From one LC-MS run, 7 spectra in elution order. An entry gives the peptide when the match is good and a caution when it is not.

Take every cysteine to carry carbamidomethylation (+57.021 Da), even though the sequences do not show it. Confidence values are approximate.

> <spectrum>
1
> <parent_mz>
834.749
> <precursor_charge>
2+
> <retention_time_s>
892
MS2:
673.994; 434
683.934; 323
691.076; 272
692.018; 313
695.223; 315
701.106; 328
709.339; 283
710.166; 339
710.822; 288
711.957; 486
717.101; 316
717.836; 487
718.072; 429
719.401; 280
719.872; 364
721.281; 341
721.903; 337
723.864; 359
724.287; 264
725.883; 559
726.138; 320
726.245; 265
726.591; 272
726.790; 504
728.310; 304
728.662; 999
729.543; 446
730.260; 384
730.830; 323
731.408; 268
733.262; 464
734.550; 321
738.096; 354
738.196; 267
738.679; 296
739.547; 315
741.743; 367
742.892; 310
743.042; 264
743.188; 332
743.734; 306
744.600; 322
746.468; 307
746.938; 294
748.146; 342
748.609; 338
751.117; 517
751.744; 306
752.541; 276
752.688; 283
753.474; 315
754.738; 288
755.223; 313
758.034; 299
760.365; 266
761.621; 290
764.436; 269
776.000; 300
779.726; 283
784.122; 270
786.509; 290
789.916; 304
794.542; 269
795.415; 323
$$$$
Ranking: not identified

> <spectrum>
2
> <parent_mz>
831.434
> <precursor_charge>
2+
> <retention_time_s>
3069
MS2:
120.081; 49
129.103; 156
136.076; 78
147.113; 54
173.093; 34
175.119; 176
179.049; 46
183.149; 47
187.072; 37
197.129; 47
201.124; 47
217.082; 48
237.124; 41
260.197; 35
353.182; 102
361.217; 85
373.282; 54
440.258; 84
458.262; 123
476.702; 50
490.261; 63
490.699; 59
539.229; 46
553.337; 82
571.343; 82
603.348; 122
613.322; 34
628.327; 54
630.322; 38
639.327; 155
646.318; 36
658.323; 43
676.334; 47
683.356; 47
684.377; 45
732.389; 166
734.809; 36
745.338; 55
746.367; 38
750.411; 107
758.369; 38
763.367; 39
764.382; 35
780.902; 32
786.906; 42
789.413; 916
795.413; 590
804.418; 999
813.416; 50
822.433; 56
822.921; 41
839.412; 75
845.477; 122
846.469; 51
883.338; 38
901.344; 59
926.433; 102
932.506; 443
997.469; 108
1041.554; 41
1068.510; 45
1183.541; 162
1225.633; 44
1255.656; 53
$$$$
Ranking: unassigned

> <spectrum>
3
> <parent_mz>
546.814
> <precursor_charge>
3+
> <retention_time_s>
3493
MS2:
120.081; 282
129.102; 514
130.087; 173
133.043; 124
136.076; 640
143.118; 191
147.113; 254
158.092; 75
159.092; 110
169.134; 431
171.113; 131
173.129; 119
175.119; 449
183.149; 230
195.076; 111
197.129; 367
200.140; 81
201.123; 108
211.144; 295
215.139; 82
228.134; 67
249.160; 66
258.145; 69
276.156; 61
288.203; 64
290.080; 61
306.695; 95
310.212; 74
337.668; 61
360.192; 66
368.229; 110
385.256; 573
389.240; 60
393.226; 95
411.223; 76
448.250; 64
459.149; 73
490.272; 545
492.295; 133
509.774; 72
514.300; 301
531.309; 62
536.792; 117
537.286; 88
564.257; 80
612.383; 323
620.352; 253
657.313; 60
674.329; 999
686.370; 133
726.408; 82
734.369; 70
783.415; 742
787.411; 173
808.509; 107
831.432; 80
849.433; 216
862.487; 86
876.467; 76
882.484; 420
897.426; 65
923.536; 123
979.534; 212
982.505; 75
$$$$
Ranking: no confident match
A peptide near this m/z would explain some peaks: VDKITEYLCEPLR, charge 3, m/z 545.95; its peaks: y1 175.119, y2 288.203, y3 385.256, y4 514.300, y5 674.329, b6 686.370, y6 787.411, b7 849.433

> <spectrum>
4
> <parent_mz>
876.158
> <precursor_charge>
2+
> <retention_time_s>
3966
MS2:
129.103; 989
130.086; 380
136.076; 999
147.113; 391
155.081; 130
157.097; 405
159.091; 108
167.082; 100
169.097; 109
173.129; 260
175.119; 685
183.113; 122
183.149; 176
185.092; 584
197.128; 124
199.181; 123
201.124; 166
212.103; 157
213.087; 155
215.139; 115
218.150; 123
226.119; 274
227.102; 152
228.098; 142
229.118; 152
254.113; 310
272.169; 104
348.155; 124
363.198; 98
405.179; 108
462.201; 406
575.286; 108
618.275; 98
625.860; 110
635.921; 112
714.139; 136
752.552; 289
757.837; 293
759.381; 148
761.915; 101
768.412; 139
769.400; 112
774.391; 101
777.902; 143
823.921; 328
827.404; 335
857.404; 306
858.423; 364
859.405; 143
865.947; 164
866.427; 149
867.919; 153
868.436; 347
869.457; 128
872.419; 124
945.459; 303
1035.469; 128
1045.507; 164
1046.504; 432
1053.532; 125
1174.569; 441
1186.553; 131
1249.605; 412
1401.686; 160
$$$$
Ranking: unassigned

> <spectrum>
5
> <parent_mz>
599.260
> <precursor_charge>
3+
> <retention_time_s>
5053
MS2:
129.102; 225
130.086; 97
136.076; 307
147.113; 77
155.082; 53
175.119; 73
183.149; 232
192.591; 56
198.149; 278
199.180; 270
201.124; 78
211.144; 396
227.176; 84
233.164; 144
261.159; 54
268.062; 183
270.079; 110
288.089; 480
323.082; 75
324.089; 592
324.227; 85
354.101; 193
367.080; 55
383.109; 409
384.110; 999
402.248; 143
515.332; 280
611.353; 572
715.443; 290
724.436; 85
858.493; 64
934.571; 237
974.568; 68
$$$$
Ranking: no peptide assigned

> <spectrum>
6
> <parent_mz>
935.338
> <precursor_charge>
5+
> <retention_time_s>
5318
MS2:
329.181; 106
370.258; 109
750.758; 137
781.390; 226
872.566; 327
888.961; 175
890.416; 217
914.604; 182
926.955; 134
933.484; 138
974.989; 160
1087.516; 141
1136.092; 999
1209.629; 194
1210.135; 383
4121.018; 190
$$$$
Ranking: no reliable match

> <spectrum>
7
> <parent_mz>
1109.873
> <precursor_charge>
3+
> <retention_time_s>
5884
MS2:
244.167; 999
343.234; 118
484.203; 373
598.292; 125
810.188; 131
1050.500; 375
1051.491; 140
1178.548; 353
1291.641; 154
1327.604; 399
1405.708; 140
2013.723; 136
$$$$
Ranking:
  GEAVDEGEIAENLPEQEILIQSVCETMVPK, 0.60
Assigned peaks:
244.167: y2
343.234: y3
484.203: PEQE internal
1050.500: y9
1178.548: y10
1291.641: y11
1327.604: b13

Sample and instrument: The study's record names Homo sapiens and Mus musculus. The study maps the composition of the excitatory synapse by proteomics of postsynaptic density (PSD) preparations from human iPSC-derived induced neurons and third-trimester fetal human cortex. It also maps the interactors of the neurodevelopmental disorder proteins CUL3 and DDX3X by immunoprecipitation from adult mouse cortex, with IgG as control. PSD fractionation (sucrose/Triton/deoxycholate) or antibody immunoprecipitation from cortex lysate; SDS-PAGE, gel slices trypsin-digested, peptides extracted, stage-tip desalting; nanoLC (EASY-nLC1200) on Q Exactive Plus Orbitrap. Experimental condition: strain: hiPSC-derived induced neurons; material: induced neurons; time: 3 weeks; extract: postsynaptic density fraction. enzyme=trypsin. The spectra were recorded with HCD fragmentation.